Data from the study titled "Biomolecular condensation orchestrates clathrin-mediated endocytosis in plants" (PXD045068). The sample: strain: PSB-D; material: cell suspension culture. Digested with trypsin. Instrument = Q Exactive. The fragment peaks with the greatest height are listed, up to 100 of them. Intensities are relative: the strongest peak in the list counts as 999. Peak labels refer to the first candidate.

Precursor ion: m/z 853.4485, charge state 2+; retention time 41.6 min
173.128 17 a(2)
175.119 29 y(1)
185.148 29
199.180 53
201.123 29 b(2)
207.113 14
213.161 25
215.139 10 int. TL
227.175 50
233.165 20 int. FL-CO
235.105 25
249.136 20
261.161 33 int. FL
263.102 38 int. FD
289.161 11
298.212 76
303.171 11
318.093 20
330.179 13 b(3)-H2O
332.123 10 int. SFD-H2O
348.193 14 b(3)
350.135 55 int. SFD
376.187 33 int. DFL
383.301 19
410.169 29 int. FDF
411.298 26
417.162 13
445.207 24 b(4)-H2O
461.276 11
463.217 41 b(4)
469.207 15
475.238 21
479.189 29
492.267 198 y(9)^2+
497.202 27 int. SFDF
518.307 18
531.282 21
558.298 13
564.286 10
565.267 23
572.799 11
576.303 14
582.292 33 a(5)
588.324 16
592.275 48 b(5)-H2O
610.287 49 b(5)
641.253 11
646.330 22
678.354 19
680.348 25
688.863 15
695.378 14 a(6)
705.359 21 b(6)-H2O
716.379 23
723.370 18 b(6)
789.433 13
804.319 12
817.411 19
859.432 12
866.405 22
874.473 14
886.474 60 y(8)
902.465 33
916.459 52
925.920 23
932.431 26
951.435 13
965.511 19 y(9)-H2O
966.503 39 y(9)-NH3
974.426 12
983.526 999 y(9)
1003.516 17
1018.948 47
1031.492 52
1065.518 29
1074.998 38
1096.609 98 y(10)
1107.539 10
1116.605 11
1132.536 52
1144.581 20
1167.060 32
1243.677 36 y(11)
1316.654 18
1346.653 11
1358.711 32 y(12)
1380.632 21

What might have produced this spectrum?
- LSFDFLPPNQATLSR | 99%

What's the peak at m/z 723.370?
The peak at m/z 723.370 comes from b(6), that is, the first 6 residues (LSFDFL), charge 1+.

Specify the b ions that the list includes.
b2, b3, b4, b5 and b6.

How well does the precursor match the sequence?
Error in ppm: -0.6 (calculated m/z 853.4490).